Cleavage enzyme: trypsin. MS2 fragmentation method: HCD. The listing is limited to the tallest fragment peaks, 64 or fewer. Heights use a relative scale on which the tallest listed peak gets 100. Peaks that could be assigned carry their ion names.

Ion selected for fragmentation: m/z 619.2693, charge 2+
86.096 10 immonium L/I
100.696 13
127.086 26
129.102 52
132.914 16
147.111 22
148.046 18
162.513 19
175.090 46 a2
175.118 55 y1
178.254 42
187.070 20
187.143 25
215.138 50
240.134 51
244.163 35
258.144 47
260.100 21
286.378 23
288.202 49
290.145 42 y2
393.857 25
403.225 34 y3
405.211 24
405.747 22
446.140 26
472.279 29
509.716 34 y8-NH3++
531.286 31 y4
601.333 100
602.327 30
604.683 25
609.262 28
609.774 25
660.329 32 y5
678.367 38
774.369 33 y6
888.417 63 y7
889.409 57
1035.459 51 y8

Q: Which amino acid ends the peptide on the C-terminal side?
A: R, arginine.

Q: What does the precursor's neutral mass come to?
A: 1236.524 Da, found by subtracting 1.00728 from the m/z and multiplying the difference by 2.

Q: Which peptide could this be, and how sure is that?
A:
* AMM[Oxidation]NNEQIDR (confidence 98%)